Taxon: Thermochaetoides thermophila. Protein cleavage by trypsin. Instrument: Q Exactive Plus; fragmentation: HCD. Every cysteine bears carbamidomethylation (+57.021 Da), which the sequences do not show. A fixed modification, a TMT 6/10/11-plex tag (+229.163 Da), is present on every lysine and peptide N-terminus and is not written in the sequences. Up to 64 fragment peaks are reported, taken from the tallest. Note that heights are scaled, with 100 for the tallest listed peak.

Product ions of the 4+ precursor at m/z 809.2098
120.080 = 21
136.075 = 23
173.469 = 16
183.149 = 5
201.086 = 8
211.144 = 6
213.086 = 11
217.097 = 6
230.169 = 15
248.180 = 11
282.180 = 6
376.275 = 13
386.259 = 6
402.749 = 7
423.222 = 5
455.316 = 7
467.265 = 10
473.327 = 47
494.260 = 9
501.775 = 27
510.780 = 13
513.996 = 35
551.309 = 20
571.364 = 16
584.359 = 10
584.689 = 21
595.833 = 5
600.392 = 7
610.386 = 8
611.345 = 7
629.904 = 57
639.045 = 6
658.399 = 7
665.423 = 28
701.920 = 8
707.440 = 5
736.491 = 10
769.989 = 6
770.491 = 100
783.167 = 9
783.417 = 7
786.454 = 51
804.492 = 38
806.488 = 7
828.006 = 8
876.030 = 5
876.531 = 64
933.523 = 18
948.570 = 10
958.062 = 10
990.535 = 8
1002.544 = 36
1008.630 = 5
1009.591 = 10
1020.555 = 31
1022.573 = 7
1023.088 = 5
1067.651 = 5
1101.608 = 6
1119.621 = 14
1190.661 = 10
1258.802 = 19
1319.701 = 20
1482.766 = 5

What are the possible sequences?
LLDSQFSVAEYPDPLAPKPPHPK
Conf.: 99%
Other candidates: none close

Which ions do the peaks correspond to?
y_10²⁺: 770.491
y_12²⁺: 876.531
y_7²⁺: 629.904
b_5: 786.454
y_2: 473.327
y_5: 804.492
b_7-H2O: 1002.544
y_10³⁺: 513.996
b_7: 1020.555
y_8²⁺: 665.423
immonium Y: 136.075
immonium F: 120.080
y_12³⁺: 584.689
b_10: 1319.701
y_7: 1258.802
b_6: 933.523
b_3: 571.364
intact tag: 230.169
b_8: 1119.621
y_1: 376.275
internal PD: 213.086
b_9: 1190.661
internal PLAPK: 736.491
y_13²⁺: 958.062
internal PDPLA: 494.260
y_3: 610.386
y_11²⁺: 828.006
internal AE: 201.086
b_4: 658.399
y_5²⁺: 402.749
y_2-H2O: 455.316
b_8-H2O: 1101.608
internal PLA: 282.180
y_13³⁺: 639.045
internal PL: 211.144
b_11: 1482.766
internal PL-CO: 183.149
y_4: 707.440
internal PDPL: 423.222

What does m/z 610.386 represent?
The m/z 610.386 peak is y_3, meaning the last 3 residues (HPK), charge 1+.

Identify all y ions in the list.
y1, y2, y3, y4, y5, y7, y8, y10, y11, y12 and y13.

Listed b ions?
b3, b4, b5, b6, b7, b8, b9, b10 and b11.